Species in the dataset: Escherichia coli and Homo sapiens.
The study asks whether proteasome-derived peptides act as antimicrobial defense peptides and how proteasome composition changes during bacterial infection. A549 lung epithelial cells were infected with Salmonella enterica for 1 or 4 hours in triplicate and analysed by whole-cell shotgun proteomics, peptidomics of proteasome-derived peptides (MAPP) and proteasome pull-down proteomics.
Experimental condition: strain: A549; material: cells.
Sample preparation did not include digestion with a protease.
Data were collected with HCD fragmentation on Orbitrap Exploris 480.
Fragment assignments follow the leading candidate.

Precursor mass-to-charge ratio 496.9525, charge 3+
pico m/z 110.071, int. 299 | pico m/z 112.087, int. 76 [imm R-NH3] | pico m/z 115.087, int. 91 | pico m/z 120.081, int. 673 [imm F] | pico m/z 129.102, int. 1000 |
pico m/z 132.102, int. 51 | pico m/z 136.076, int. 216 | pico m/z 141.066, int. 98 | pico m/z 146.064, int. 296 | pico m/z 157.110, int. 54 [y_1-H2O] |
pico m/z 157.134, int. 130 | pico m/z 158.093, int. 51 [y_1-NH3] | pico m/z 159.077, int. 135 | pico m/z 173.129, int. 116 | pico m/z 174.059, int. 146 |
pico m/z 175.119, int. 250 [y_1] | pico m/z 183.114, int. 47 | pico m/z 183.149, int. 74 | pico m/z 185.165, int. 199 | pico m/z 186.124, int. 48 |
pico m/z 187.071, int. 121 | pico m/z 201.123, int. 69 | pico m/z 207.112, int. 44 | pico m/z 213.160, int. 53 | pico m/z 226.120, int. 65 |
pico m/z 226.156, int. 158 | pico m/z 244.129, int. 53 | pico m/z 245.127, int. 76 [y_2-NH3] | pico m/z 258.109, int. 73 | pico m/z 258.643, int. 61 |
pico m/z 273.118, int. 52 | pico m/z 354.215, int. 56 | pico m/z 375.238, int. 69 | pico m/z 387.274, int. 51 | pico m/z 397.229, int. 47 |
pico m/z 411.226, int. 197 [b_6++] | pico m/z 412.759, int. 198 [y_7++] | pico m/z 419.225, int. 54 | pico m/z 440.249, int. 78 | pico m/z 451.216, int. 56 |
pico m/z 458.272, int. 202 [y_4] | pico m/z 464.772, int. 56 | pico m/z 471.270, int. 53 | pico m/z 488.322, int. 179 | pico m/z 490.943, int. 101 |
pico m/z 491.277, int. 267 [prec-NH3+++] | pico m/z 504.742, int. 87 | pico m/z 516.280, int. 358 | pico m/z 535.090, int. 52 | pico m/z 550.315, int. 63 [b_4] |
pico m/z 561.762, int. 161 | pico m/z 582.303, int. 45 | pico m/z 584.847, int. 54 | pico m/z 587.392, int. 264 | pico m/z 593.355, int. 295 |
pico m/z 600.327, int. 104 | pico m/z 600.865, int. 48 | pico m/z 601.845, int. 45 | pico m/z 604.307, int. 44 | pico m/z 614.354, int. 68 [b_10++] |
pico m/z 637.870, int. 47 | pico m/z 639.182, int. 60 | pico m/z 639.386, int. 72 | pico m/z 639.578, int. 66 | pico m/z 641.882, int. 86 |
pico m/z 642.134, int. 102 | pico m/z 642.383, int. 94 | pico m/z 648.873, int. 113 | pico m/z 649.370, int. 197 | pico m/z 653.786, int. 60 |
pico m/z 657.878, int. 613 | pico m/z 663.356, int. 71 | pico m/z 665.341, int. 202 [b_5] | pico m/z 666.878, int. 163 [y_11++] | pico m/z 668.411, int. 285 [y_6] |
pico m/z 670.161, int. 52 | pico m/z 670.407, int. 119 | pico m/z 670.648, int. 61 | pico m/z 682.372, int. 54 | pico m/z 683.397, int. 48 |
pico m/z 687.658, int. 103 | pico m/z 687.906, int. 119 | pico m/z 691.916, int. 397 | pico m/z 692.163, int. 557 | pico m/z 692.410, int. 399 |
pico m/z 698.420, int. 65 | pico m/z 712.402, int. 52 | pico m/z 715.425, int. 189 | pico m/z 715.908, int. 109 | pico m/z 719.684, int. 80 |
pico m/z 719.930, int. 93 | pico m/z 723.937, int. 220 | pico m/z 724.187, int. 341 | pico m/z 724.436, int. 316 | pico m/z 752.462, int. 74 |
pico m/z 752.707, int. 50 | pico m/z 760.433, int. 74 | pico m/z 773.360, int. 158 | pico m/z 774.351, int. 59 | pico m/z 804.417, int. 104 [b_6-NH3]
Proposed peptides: {"RFVFDRPLPVSR": "firm, 99%"}
Chemical formula: C69H109N21O16 | Calculated monoisotopic mass: 1487.8361 Da | Error: -0.3 ppm | Bonds covered: 7 of 11 | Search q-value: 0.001 | Taxon: Homo sapiens | Stretches of unproven order: F2-F4, P7-L8, P9-V10